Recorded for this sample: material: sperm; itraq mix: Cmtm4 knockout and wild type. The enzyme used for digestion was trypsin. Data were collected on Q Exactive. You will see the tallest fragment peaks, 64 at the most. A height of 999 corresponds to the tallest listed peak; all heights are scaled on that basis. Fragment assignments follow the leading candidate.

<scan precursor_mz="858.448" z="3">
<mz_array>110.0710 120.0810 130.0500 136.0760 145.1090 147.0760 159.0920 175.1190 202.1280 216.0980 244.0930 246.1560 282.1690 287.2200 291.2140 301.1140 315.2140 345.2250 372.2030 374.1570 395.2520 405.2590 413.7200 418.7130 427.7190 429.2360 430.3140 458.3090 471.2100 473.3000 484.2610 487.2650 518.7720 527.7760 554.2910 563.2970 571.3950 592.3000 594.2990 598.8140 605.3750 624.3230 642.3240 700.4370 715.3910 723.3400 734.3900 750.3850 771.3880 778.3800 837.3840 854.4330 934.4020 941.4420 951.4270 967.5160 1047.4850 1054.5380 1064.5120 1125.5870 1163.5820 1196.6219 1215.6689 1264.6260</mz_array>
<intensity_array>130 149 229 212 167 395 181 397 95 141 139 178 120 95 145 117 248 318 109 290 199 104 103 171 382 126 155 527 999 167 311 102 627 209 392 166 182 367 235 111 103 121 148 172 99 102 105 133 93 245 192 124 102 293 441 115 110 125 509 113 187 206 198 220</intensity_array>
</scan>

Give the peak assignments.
{"175.1190": "y1 +R", "246.1560": "y2 +A", "594.2990": "y5 +SNF", "723.3400": "y6 +E", "837.3840": "y7 +N", "951.4270": "y8 +N", "1064.5120": "y9 +L", "1163.5820": "y10 +V", "1264.6260": "y11 +T", "395.2520": "b2 +[+144.1021]-LH", "854.4330": "b6", "427.7190": "b6(2+)", "967.5160": "b7 +L", "484.2610": "b7(2+)", "1054.5380": "b8 +S", "527.7760": "b8(2+)", "1125.5870": "b9 +A", "563.2970": "b9(2+)", "1196.6219": "b10 +A", "598.8140": "b10(2+)", "934.4020": "y8-NH3", "1047.4850": "y9-NH3", "418.7130": "b6-H2O(2+)", "518.7720": "b8-H2O(2+)", "554.2910": "b9-H2O(2+)", "216.0980": "int. SQ", "244.0930": "int. NE", "110.0710": "imm H", "120.0810": "imm F", "145.1090": "tag ion"}

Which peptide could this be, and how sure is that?
[+144.1021]-LHPM[+15.9949]SQLSAAITVLNNESNFAR [very strong]

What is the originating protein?
Citrate synthase (Csl, Q80X68), residues 162 to 183.

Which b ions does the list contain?
b2, b6, b7, b8, b9 and b10.

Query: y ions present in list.
y1, y2, y5, y6, y7, y8, y9, y10 and y11.